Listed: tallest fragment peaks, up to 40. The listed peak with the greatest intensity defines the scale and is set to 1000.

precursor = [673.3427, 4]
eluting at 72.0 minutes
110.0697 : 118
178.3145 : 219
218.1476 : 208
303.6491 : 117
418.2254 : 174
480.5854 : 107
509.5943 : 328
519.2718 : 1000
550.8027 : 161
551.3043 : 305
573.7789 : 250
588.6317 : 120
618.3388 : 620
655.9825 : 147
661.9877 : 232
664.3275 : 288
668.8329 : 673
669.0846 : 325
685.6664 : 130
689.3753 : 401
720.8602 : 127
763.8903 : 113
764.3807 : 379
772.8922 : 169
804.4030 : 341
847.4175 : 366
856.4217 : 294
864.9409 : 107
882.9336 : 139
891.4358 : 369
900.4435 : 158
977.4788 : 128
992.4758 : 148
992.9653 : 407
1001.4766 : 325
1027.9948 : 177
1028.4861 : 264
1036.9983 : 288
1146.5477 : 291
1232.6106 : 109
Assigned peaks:
- y2, 218.1476
- y4, 418.2254
- y5, 519.2718
- y6, 618.3388
- y7, 689.3753
- y8, 804.4030
- y9, 891.4358
- y12, 1146.5477
- y12++, 573.7789
- y19++, 977.4788
- y22+++, 764.3807
- b14++, 772.8922
- b16++, 864.9409
- b17++, 900.4435
- b19++, 1001.4766
- b20++, 1036.9983
- b6-H2O++, 303.6491
- b13-NH3++, 720.8602
- b14-H2O++, 763.8903
- b16-NH3++, 856.4217
- b19-H2O++, 992.4758
- b19-NH3++, 992.9653
- b20-H2O++, 1027.9948
- b20-NH3++, 1028.4861
- parent-H2O++++, 668.8329
- parent-NH3++++, 669.0846
- imm(H), 110.0697
Best match: QSAISHLWNLVHASPSASDAVTAEAK
Posterior probability: 90%
Next best: none found
Molecular formula: C117H184N34O39 | Calculated mass: 2689.3460 Da | Precursor mass error: -1.6 ppm | Share of listed intensity explained: 75% | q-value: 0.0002 | Species: Rhodotorula toruloides | Measured neutral mass: 2689.342 Da

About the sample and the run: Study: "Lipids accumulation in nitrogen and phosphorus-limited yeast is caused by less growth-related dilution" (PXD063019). Organisms in this study: Yarrowia lipolytica and Rhodotorula toruloides. The enzyme used for digestion was trypsin. These are HCD spectra.